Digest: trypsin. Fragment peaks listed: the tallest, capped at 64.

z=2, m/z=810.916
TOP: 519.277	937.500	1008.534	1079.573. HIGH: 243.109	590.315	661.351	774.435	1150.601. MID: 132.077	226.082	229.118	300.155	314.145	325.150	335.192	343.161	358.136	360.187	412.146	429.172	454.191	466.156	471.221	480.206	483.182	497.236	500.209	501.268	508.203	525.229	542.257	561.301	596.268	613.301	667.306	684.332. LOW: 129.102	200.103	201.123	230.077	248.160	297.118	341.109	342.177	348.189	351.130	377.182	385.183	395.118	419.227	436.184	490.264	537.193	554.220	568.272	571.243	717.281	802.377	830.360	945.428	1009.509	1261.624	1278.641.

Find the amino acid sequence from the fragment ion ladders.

Precursor: m/z 810.916; charge: 2+; neutral mass: 1619.817 Da.

Stepping through the y ions from the C-terminus, beginning from water plus a proton (19.018):
y2 248.160: +229.142 = a mass that would fit K + T
y3 335.192: +87.032 = S
y5 519.277: +184.085 = a mass that would fit P + S
y6 590.315: +71.038 = A
y7 661.351: +71.036 = A
y8 774.435: +113.084 = L/I
y9 937.500: +163.065 = Y
y10 1008.534: +71.034 = A
y11 1079.573: +71.039 = A
y12 1150.601: +71.028 = A
Between the last y ion and the whole peptide (MH+): 470.22 = an open gap

b-ion series, N-terminus onward, starting at 1.007 (a proton):
b2 229.118: +228.111 = a mass that would fit D + L/I, or E + V, or M + P
b3 343.161: +114.043 = N
b4 471.221: +128.060 = Q
b5 542.257: +71.036 = A
b7 684.332: +142.075 = maybe A + A

Putting the steps together: [gap 228.111]NQAAAYLAA[gap 184.085]S[gap 229.142]. This is not a full sequence. Mass does not tell L from I, so L stands for either.

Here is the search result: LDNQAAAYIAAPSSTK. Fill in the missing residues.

LD weighs 228.111, for the gap of 228.111.
PS weighs 184.085, for the gap of 184.085.
TK weighs 229.143, for the gap of 229.142.
Calculated mass 1619.816 Da; observed 1619.817 Da.

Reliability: secure, 99%
Ion assignments: 129.102 y1-H2O; 200.103 internal QA; 201.123 a2; 229.118 b2; 230.077 internal DN; 243.109 internal NQ; 248.160 y2; 314.145 internal NQA; 325.150 b3-H2O; 335.192 y3; 342.177 internal QAAA; 343.161 b3; 348.189 internal AYI; 358.136 internal DNQ; 377.182 internal AAAY; 385.183 internal NQAA; 419.227 internal AAYI; 429.172 internal DNQA; 454.191 b4-NH3; 471.221 b4; 501.268 y5-H2O; 519.277 y5; 525.229 b5-NH3; 542.257 b5; 590.315 y6; 596.268 b6-NH3; 661.351 y7; 667.306 b7-NH3; 684.332 b7; 774.435 y8; 830.360 b8-NH3; 937.500 y9; 1008.534 y10; 1079.573 y11; 1150.601 y12